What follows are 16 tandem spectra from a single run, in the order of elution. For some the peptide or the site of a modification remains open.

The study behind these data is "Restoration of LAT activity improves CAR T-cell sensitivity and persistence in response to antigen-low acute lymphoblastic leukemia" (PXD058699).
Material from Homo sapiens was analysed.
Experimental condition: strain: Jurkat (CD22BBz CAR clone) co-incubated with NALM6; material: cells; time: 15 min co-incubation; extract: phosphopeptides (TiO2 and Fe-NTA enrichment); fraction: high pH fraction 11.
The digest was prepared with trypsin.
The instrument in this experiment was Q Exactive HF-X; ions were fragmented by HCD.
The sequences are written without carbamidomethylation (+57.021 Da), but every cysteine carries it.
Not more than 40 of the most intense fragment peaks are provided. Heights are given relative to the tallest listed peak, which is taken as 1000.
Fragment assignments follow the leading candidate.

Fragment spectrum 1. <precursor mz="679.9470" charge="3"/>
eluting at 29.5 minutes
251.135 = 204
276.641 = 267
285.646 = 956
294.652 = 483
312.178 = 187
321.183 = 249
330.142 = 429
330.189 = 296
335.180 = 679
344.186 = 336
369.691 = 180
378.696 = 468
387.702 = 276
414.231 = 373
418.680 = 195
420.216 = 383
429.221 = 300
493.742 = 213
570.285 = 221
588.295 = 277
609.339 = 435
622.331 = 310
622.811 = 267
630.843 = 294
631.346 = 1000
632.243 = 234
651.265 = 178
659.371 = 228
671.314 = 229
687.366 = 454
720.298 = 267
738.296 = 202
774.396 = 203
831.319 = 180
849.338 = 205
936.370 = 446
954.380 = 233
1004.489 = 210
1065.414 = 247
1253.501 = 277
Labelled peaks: b5++ 251.135, b6-H2O++ 285.646, b6++ 294.652, y3 330.142, b7-H2O++ 335.180, b7++ 344.186, b8-H2O++ 378.696, b8++ 387.702, b4 414.231, b9-H3PO4++ 429.221, b10-H3PO4++ 493.742, b6-H2O 570.285, b6 588.295, a7 659.371, b7 687.366, y7-H2O 720.298, b8 774.396, y8-H2O 849.338, y9-H2O 936.370, y9 954.380, y10-H2O 1065.414, y12-H3PO4 1253.501
Call: R[+6.0201]GGHSSVST[+79.9663]ESESSSFHSS
Certainty: 55%
Runners-up: R[+6.0201]GGHSSVSTESES[+79.9663]SSFHSS (confidence 20%); R[+6.0201]GGHSSVSTESESS[+79.9663]SFHSS (confidence 5%); R[+6.0201]GGHSSVS[+79.9663]TESESSSFHSS (confidence 5%)
The fragments leave the site open.

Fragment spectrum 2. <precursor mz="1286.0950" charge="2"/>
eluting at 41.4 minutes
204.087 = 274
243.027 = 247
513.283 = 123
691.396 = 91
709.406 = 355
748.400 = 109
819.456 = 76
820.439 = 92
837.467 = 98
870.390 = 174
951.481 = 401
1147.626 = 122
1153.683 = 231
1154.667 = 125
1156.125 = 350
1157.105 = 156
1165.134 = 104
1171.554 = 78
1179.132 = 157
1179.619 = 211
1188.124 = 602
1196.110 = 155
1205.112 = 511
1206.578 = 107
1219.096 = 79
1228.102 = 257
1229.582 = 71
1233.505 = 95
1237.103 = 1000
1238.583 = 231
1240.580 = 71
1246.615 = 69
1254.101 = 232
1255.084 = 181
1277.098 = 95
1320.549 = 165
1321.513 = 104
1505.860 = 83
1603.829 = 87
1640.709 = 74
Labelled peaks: y5 513.283, y7-H2O 691.396, y7 709.406, y8-H2O 819.456, y8-NH3 820.439, y8 837.467, b7-H3PO4 870.390, y11 1153.683, b10-H2O 1233.505, precursor-H3PO4++ 1237.103, precursor-CH4SO++ 1254.101, precursor-H2O++ 1277.098, b11-H3PO4 1320.549, y15-H3PO4 1505.860, y15 1603.829
Call: FM[+15.9949]EQSR[+6.0201]S[+79.9663]PSVS[+79.9663]PSK[+4.0251]QPVSTSSK[+4.0251]
Certainty: 30%
Runners-up: FM[+15.9949]EQSR[+6.0201]S[+79.9663]PS[+79.9663]VSPSK[+4.0251]QPVSTSSK[+4.0251] (confidence 20%)
The fragments leave the site open.

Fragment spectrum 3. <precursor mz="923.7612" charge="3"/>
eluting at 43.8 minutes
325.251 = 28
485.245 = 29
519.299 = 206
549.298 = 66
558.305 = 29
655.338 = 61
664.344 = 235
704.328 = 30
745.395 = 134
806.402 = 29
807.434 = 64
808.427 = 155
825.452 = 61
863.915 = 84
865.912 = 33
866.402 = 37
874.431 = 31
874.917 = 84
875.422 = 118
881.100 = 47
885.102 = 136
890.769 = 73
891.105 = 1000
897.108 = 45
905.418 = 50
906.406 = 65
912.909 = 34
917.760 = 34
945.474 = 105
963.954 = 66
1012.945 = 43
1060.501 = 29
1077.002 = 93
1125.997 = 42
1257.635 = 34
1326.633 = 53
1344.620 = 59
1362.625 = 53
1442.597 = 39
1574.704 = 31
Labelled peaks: b2 325.251, y5 519.299, b10-H3PO4++ 549.298, b12-H3PO4++ 655.338, b12++ 704.328, y7 745.395, b16-H3PO4++ 806.402, b17-H3PO4++ 863.915, y8 874.431, precursor-H3PO4+++ 891.105, b17++ 912.909, precursor-H2O+++ 917.760, y9 945.474, b19-H3PO4++ 963.954, b19++ 1012.945, y10 1060.501, b21-H3PO4++ 1077.002, b21++ 1125.997, y14-H2O 1344.620, y14 1362.625, y16 1574.704
Call: R[+6.0201]R[+6.0201]EEGPPPPS[+79.9663]PDGASSDAEPEPPSGR[+6.0201]
Certainty: 90%
Chemical formula: C92[13C]18H172N35O46P; Monoisotopic mass: 2768.2537 Da; Residues the ladder does not order: E3-S10, P11-D12, G13-S16, P20-E21, P22-R26

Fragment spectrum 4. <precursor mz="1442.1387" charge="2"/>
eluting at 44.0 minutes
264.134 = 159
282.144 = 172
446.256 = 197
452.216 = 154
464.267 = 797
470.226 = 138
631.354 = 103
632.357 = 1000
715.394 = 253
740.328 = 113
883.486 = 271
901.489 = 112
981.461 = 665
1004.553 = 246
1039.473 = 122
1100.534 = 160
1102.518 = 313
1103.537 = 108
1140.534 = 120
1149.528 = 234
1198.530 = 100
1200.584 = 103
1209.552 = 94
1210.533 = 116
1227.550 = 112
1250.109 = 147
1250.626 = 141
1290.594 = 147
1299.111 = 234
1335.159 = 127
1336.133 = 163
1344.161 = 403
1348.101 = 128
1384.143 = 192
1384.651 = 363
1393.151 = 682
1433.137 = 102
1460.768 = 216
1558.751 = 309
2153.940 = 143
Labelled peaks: y4-H2O 446.256, y4 464.267, b5-H2O 470.226, y6 632.357, y7-H3PO4 715.394, y9-H3PO4 883.486, y9 981.461, y22-H3PO4++ 1149.528, y22++ 1198.530, b13-H3PO4 1227.550, y25-H3PO4++ 1299.111, y25++ 1348.101, precursor-H3PO4++ 1393.151, precursor-H2O++ 1433.137, y14-H3PO4 1460.768, y14 1558.751, b21-H3PO4 2153.940
Call: TSPTTPEASATNS[+79.9663]PCTSK[+4.0251]PAT[+79.9663]PAPSEK[+4.0251]
Certainty: 75%
Runners-up: TSPTTPEAS[+79.9663]ATNSPCTSK[+4.0251]PAT[+79.9663]PAPSEK[+4.0251] (confidence 10%)
The fragments leave the site open.

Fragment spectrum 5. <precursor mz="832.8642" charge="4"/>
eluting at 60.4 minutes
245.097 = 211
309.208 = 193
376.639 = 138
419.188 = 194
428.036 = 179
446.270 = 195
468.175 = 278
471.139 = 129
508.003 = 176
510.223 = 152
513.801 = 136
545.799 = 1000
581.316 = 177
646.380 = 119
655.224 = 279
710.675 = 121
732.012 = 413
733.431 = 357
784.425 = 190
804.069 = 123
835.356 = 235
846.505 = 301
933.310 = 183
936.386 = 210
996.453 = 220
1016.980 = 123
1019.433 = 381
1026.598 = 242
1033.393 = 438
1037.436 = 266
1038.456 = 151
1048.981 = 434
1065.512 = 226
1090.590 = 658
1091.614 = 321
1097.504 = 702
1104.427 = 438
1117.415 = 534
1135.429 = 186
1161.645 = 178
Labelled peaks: int PM[+15.9949] 245.097, y3 309.208, b7-H3PO4++ 376.639, y4 446.270, b4-H3PO4 471.139, y10-CH4SO++ 513.801, y10++ 545.799, y11++ 581.316, y6 646.380, b6-H3PO4 655.224, y21+++ 732.012, y8 846.505, b9-H3PO4 936.386, y20-CH4SO++ 1016.980, y10-CH4SO 1026.598, b10-H3PO4 1037.436, y20++ 1048.981, y21-CH4SO++ 1065.512, y10 1090.590, y21++ 1097.504, b10-H2O 1117.415, b10 1135.429, y11 1161.645
Call: S[+79.9663]PHS[+79.9663]PSPIATPPSQSSSCSDAPM[+15.9949]LSTVHSAK[+4.0251]
Certainty: 75%
Runners-up: S[+79.9663]PHSPS[+79.9663]PIATPPSQSSSCSDAPM[+15.9949]LSTVHSAK[+4.0251] (confidence 10%); SPHS[+79.9663]PS[+79.9663]PIATPPSQSSSCSDAPM[+15.9949]LSTVHSAK[+4.0251] (confidence 5%)
The fragments leave the site open.

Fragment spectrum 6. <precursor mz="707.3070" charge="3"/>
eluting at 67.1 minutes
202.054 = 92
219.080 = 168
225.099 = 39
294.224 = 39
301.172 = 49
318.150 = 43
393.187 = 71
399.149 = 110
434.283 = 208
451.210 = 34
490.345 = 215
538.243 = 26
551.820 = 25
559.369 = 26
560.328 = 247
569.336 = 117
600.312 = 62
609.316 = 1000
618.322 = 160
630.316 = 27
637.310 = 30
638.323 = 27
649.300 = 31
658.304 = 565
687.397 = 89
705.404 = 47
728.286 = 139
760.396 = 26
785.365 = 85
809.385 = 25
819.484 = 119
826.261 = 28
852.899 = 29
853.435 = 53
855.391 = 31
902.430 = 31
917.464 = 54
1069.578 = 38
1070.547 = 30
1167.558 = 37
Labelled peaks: b2 219.080, b3 318.150, y7++ 393.187, y4 434.283, b6 649.300, y7 785.365, y15-H3PO4++ 809.385, y16-H3PO4++ 852.899, b8-H3PO4 855.391, y17-H3PO4++ 902.430, y11-H3PO4 1069.578, y11 1167.558
Call: AM[+15.9949]VSPFHS[+79.9663]PPSTPSS[+79.9663]PGVR[+6.0201]
Certainty: 65%
Runners-up: AM[+15.9949]VSPFHS[+79.9663]PPSTPS[+79.9663]SPGVR[+6.0201] (confidence 10%); AM[+15.9949]VS[+79.9663]PFHSPPSTPSS[+79.9663]PGVR[+6.0201] (confidence 5%)
The fragments leave the site open.

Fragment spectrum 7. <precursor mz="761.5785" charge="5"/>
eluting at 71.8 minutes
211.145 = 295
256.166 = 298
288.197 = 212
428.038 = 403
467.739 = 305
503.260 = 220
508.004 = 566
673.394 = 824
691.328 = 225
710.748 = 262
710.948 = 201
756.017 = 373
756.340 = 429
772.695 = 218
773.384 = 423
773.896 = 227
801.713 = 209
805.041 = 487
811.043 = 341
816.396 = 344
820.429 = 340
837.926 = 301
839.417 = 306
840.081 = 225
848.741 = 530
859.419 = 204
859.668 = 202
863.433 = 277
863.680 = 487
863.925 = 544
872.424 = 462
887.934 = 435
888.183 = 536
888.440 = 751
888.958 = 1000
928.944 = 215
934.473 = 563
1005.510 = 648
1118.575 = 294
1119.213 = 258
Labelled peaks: b3 256.166, y2 288.197, y9++ 467.739, y10++ 503.260, y7 673.394, y8 820.429, y9 934.473, y10 1005.510
Call: AAIPPPVYEEQDR[+6.0201]PR[+6.0201]S[+79.9663]PTGPSNSFLANM[+15.9949]GGTVAHK[+4.0251]
Certainty: 35%
Runners-up: AAIPPPVYEEQDR[+6.0201]PR[+6.0201]SPTGPSNS[+79.9663]FLANM[+15.9949]GGTVAHK[+4.0251] (confidence 5%); AAIPPPVYEEQDR[+6.0201]PR[+6.0201]SPTGPS[+79.9663]NSFLANM[+15.9949]GGTVAHK[+4.0251] (confidence 5%); AAIPPPVYEEQDR[+6.0201]PR[+6.0201]SPT[+79.9663]GPSNSFLANM[+15.9949]GGTVAHK[+4.0251] (confidence 5%)
The fragments leave the site open.

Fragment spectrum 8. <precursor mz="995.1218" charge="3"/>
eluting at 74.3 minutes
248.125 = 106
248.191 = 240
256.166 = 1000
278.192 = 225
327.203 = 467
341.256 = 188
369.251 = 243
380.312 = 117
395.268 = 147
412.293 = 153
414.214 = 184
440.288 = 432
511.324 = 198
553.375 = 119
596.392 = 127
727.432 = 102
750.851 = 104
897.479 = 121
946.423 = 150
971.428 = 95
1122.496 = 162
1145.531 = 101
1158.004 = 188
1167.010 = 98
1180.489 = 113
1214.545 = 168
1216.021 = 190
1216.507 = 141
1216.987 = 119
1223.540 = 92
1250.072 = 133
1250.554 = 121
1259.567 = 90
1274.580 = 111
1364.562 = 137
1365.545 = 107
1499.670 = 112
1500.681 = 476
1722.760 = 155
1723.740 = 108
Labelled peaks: y2 248.191, b3 256.166, int AALA 327.203, a4 341.256, b4 369.251, y3 380.312, a5 412.293, b5 440.288, b6 553.375, y5 596.392, y6 727.432, y12++ 750.851, y9 1145.531, y21-H3PO4++ 1167.010, y20++ 1180.489, y22-H3PO4++ 1223.540, y10 1274.580, y12 1500.681
Call: LAALALAS[+79.9663]SENSSSTPEECEEMSEK[+4.0251]PK[+4.0251]
Certainty: 20%
Runners-up: LAALALASSENSSST[+79.9663]PEECEEMSEK[+4.0251]PK[+4.0251] (confidence 20%); LAALALASSENSS[+79.9663]STPEECEEMSEK[+4.0251]PK[+4.0251] (confidence 15%); LAALALASSENS[+79.9663]SSTPEECEEMSEK[+4.0251]PK[+4.0251] (confidence 15%)
The fragments leave the site open.

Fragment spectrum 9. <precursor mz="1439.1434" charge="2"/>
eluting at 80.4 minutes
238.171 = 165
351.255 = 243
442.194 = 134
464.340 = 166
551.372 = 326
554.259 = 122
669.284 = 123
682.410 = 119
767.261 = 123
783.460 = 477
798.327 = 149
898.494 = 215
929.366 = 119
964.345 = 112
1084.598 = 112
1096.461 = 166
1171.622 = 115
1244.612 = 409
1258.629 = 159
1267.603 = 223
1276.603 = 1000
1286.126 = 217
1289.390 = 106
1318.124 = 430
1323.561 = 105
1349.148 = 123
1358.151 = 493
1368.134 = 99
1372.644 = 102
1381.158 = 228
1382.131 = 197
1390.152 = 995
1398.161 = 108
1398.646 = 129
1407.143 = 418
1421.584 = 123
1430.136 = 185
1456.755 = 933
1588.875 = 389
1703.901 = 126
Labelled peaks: y2 238.171, y3 351.255, int PTQD 442.194, y4 464.340, y5 551.372, b6-H3PO4 554.259, b7-H3PO4 669.284, y6 682.410, b7 767.261, y7 783.460, b8-H3PO4 798.327, y8 898.494, b9-H3PO4 929.366, y10 1084.598, y11 1171.622, y23-CH4SO++ 1244.612, y23-H2O++ 1267.603, y23++ 1276.603, y24-H3PO4++ 1318.124, b12-H3PO4 1323.561, precursor-H3PO4++ 1390.152, precursor-CH4SO++ 1407.143, precursor-H2O++ 1430.136, y14 1456.755, y15 1588.875, y16 1703.901
Call: SGT[+79.9663]PTQDEMM[+15.9949]DK[+4.0251]PTSSSVDTMSLLSK[+4.0251]
Certainty: 65%
Runners-up: SGTPT[+79.9663]QDEMM[+15.9949]DK[+4.0251]PTSSSVDTMSLLSK[+4.0251] (confidence 20%); S[+79.9663]GTPTQDEMM[+15.9949]DK[+4.0251]PTSSSVDTMSLLSK[+4.0251] (confidence 15%)
The fragments leave the site open.

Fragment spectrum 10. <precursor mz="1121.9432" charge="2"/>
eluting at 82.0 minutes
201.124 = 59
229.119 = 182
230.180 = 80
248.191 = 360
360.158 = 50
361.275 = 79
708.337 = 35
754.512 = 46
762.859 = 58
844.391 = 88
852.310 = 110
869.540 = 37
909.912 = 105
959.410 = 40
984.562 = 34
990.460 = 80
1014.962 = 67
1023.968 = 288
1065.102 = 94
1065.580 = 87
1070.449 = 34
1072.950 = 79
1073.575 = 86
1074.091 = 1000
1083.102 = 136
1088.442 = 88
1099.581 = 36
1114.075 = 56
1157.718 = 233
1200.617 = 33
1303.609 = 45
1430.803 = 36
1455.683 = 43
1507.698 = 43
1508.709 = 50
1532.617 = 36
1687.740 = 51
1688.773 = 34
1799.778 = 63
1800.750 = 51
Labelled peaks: a2 201.124, b2 229.119, y2-H2O 230.180, y2 248.191, b3 360.158, y3 361.275, y6 754.512, y14-NH3++ 852.310, y7 869.540, y8 984.562, precursor-H3PO4++ 1072.950, y9 1099.581, y13-H3PO4 1455.683
Call: VEMYS[+79.9663]GS[+79.9663]DDDDDFNK[+4.0251]LPK[+4.0251]
Certainty: 75%
Runners-up: VEMY[+79.9663]SGS[+79.9663]DDDDDFNK[+4.0251]LPK[+4.0251] (confidence 15%); VEMY[+79.9663]S[+79.9663]GSDDDDDFNK[+4.0251]LPK[+4.0251] (confidence 10%)
The fragments leave the site open.

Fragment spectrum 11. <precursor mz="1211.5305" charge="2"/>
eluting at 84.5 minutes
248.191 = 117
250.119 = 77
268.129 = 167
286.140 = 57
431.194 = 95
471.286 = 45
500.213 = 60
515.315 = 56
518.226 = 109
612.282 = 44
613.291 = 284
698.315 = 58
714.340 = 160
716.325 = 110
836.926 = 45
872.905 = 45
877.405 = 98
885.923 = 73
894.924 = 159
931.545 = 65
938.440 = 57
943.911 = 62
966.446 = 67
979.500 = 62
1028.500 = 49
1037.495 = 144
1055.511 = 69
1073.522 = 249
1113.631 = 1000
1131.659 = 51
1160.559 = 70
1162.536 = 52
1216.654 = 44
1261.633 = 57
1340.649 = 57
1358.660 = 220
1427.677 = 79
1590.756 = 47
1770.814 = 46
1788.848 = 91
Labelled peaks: y2 248.191, int SPT-H2O 268.129, int SPT 286.140, b4-H2O 431.194, y5-H3PO4 515.315, b5-H2O 518.226, y5 613.291, y6 714.340, b7-H2O 716.325, y7 877.405, y16-H3PO4++ 894.924, y17-H3PO4++ 938.440, y16++ 943.911, y19-H3PO4++ 1037.495, y9-H2O 1055.511, y9 1073.522, y10 1160.559, precursor-H3PO4++ 1162.536, y12-H2O 1340.649, y12 1358.660, y13-H3PO4 1427.677, y14-H3PO4 1590.756, y16-H3PO4 1788.848
Call: YSPTSPTYS[+79.9663]PTSPVYTPTS[+79.9663]PK[+4.0251]
Certainty: 85%
Runners-up: YSPTSPTYS[+79.9663]PTSPVYTPT[+79.9663]SPK[+4.0251] (confidence 10%)
The fragments leave the site open.
Chemical formula: C103H150[2H]4N22O41P2; Monoisotopic mass: 2421.0368 Da; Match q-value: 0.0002; Residues the ladder does not order: Y1-S5, P6-S9, P10-T11, P13-V14, P17-S19, P20-K21

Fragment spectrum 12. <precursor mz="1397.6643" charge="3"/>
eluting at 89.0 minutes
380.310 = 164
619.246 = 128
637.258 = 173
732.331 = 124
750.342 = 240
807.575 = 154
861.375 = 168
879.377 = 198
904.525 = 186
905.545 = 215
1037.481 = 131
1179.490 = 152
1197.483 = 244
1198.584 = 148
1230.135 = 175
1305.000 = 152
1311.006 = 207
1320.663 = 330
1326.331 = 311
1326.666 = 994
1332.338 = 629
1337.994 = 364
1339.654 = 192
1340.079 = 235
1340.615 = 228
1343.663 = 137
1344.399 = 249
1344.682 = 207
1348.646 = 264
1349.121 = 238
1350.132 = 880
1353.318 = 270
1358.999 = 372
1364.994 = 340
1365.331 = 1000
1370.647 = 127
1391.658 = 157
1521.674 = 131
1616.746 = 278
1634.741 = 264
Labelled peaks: y3 380.310, b6-H2O 619.246, b6 637.258, b7-H2O 732.331, b7 750.342, y7-H3PO4 807.575, b8-H2O 861.375, b8 879.377, y7 905.545, b11-H2O 1179.490, b11 1197.483, y21-H3PO4++ 1230.135, y22-H2O++ 1326.666, y23-H3PO4++ 1343.663, b25++ 1348.646, precursor-H3PO4+++ 1364.994, precursor-H3PO4+++ isotope 1365.331, precursor-H2O+++ 1391.658, b14 1521.674, b15-H2O 1616.746, b15 1634.741
Call: EGPTDHLESACPLNLPLQNNHTAADM[+15.9949]YLS[+79.9663]PVR[+6.0201]S[+79.9663]PK[+4.0251]K[+4.0251]
Certainty: 75%
Runners-up: EGPTDHLESACPLNLPLQNNHT[+79.9663]AADM[+15.9949]YLSPVR[+6.0201]S[+79.9663]PK[+4.0251]K[+4.0251] (confidence 5%); EGPTDHLESACPLNLPLQNNHTAADM[+15.9949]Y[+79.9663]LSPVR[+6.0201]S[+79.9663]PK[+4.0251]K[+4.0251] (confidence 5%)
The fragments leave the site open.

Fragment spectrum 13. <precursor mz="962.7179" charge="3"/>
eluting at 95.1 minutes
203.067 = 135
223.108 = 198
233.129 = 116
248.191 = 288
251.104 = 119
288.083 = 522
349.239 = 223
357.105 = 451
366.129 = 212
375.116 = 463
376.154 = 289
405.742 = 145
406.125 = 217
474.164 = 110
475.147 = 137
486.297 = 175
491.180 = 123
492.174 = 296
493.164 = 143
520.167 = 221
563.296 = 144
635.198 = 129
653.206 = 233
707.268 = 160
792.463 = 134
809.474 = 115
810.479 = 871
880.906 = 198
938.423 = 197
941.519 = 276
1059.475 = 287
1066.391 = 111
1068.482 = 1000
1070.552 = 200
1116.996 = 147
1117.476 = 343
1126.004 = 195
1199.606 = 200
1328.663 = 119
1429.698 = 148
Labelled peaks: int DS 203.067, int SY-CO 223.108, y2 248.191, int SY 251.104, b3 288.083, y3 349.239, b4-H2O 357.105, int DSY 366.129, b4 375.116, y7++ 405.742, y4 486.297, int DPYD 491.180, b5-H2O 520.167, int PQVHT 563.296, b6-H2O 635.198, b6 653.206, y7-H2O 792.463, y7 810.479, y15-H3PO4++ 880.906, y16-H3PO4++ 938.423, y8 941.519, y18-H3PO4++ 1068.482, y18++ 1117.476, y19-H3PO4++ 1126.004, y10 1199.606, y12 1429.698
Call: DGDSYDPYDFS[+79.9663]DTEEEMPQVHTPK[+4.0251]
Certainty: 95%
Chemical formula: C120H165[2H]4N28O51PS; Monoisotopic mass: 2885.1201 Da; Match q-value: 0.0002; Residues the ladder does not order: D1-D3, Y5-D6, P7-D12, T13-E14, P18-V20, P23-K24

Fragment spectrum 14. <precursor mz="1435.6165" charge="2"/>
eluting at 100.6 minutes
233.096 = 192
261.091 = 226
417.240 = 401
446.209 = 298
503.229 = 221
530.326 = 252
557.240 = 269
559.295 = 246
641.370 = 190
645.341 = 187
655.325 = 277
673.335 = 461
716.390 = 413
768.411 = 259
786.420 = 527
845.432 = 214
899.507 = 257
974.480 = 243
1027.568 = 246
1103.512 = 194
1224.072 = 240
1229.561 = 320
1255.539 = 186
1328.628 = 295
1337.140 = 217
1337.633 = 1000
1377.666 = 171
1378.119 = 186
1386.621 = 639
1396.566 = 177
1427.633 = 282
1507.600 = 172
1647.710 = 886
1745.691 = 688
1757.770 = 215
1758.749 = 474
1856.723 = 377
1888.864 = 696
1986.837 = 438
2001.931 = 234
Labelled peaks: y3 417.240, b5 503.229, y4 530.326, a7 645.341, b7-H2O 655.325, b7 673.335, y6 716.390, b8-H2O 768.411, b8 786.420, y7 845.432, b9 899.507, y8 974.480, b10 1027.568, y9 1103.512, y11-H3PO4 1229.561, precursor-H3PO4++ 1386.621, y12-H3PO4 1396.566, y15-H3PO4 1745.691, y17-H3PO4 1986.837
Call: VQSGMGLILQGYES[+79.9663]GS[+79.9663]EEEGEIHEK[+4.0251]
Certainty: 95%
Chemical formula: C114H178[2H]4N30O50P2S; Monoisotopic mass: 2869.2068 Da; Residues the ladder does not order: V1-M5, G6-L7, G11-S16, G20-E21, H23-K25

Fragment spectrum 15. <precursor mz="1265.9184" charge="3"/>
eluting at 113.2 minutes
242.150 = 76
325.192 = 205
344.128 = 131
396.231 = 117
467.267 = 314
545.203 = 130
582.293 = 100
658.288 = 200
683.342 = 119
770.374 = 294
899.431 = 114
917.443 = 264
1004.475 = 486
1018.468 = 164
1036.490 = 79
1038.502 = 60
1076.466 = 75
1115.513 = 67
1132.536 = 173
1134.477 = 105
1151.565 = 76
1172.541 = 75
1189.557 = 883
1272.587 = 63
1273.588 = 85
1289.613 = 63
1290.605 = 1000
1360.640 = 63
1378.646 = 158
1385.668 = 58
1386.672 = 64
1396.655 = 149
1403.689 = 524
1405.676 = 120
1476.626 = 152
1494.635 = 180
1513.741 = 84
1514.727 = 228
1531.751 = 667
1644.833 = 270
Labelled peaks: int IQ 242.150, y3 325.192, int PMD 344.128, y4 396.231, y5 467.267, int PMDSN 545.203, y6 582.293, int PMDSNL 658.288, y7 683.342, y8 770.374, y9-H2O 899.431, y9 917.443, y10 1004.475, b10-H3PO4 1036.490, b20++ 1076.466, y11-NH3 1115.513, y11 1132.536, b10 1134.477, y22++ 1151.565, y12-NH3 1172.541, y12 1189.557, y13-H2O 1272.587, y13-NH3 1273.588, y13 1290.605, y14-H2O 1385.668, y14-NH3 1386.672, y14 1403.689, b14-H2O 1476.626, b14 1494.635, y15-H2O 1513.741, y15-NH3 1514.727, y15 1531.751, y16 1644.833
Call: STST[+79.9663]PNVHMVSTTAPMDSNLIQLTGQSFSTDAAGSR[+6.0201]
Certainty: 50%
Runners-up: STS[+79.9663]TPNVHMVSTTAPMDSNLIQLTGQSFSTDAAGSR[+6.0201] (confidence 20%); ST[+79.9663]STPNVHMVSTTAPMDSNLIQLTGQSFSTDAAGSR[+6.0201] (confidence 10%); S[+79.9663]TSTPNVHMVSTTAPMDSNLIQLTGQSFSTDAAGSR[+6.0201] (confidence 5%)
The fragments leave the site open.

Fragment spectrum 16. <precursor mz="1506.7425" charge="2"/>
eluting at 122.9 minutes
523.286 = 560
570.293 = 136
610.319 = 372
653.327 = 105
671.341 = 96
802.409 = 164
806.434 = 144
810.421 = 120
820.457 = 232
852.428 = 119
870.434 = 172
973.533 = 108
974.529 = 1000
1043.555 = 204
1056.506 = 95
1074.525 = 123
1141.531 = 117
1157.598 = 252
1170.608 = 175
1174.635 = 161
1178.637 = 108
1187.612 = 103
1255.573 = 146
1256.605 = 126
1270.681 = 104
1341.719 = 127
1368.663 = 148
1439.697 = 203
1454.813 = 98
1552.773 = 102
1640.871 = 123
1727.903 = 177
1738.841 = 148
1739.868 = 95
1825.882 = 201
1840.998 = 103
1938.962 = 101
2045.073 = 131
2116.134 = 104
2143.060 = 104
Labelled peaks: y5 523.286, b7 570.293, y6 610.319, b8-H2O 653.327, b8 671.341, y8 820.457, b10-H2O 852.428, b10 870.434, y10 974.529, y11-H3PO4 1043.555, b12-H2O 1056.506, b12 1074.525, y11 1141.531, y12-H3PO4 1157.598, b13 1187.612, y12 1255.573, y13-H3PO4 1270.681, y14-H3PO4 1341.719, y13 1368.663, y14 1439.697, y15-H3PO4 1454.813, y15 1552.773, y17-H3PO4 1640.871, y18-H3PO4 1727.903, y17 1738.841, y18 1825.882, y19-H3PO4 1840.998, y19 1938.962, y21-H3PO4 2045.073, y22-H3PO4 2116.134, y21 2143.060
Call: DAGVGGLTQAGFLSGELALNS[+79.9663]PGPLSPSGMK[+4.0251]
Certainty: 99%
Chemical formula: C127H203[2H]4N34O46PS; Monoisotopic mass: 3011.4613 Da; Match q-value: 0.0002; Residues the ladder does not order: D1-L7, Q9-A10, G11-F12, G15-E16, P22-G23, P24-L25, P27-K31